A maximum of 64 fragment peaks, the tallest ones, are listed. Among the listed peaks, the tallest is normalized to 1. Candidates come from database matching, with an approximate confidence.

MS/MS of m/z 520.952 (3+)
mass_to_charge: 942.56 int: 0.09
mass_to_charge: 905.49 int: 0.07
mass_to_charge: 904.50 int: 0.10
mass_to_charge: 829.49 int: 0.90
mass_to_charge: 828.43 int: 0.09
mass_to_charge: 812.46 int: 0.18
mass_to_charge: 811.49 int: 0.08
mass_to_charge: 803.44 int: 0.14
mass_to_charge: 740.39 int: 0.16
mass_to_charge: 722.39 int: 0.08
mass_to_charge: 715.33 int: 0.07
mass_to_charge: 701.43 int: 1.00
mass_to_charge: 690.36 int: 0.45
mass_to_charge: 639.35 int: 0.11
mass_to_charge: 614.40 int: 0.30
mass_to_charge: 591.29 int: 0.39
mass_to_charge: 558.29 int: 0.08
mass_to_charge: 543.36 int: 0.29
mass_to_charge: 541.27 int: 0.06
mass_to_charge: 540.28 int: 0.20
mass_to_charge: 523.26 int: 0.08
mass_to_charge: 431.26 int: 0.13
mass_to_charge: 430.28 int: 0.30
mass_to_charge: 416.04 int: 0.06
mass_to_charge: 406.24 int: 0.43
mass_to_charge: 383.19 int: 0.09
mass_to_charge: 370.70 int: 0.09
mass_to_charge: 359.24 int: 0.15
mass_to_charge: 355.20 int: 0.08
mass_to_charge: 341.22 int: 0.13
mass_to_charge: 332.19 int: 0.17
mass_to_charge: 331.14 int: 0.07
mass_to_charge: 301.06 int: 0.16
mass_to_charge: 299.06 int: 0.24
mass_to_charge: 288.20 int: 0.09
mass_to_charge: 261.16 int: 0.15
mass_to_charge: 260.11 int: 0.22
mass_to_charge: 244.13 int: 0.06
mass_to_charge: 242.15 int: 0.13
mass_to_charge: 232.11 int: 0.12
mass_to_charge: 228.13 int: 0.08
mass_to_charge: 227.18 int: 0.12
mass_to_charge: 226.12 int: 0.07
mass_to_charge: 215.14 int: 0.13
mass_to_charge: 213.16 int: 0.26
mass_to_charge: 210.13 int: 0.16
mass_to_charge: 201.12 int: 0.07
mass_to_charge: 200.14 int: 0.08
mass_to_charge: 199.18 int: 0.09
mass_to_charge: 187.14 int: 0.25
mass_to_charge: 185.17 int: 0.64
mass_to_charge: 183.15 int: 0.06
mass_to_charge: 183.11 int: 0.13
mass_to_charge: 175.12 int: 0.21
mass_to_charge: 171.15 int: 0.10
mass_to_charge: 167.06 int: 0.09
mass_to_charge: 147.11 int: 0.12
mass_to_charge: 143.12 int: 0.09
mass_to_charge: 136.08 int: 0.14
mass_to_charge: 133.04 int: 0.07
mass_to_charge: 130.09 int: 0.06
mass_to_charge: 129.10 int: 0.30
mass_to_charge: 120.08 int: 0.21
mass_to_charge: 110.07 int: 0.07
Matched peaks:
147.11 → y(1)+
261.16 → y(2)+
332.19 → y(3)+
431.26 → y(4)+
591.29 → y(5)+
690.36 → y(6)+
803.44 → y(7)+
904.50 → y(8)+
228.13 → b(2)+
558.29 → b(6)+
129.10 → y(1)-H2O+
130.09 → y(1)-NH3+
244.13 → y(2)-NH3+
383.19 → b(4)-NH3+
540.28 → b(6)-H2O+
541.27 → b(6)-NH3+
639.35 → b(7)-H2O+
740.39 → b(8)-H2O+
200.14 → a(2)+
331.14 → int(C[Carbamidomethyl]VA)
133.04 → C(cam) immonium
Call: QVATGTVTIVC[Carbamidomethyl]VANK (0.99)
Mods: carbamidomethylation on C11 | Elemental formula: C66H117N19O22S | Theoretical neutral mass: 1559.8341 Da | Cleavages seen: 10 of 14

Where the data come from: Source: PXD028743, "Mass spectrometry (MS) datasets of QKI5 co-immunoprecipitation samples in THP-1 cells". The sample was taken from Homo sapiens. Sample details: strain: THP-1; material: nuclear lysate; treatment: anti-QKI5 immunoprecipitation. Digestion: trypsin. Setup: Q Exactive, HCD.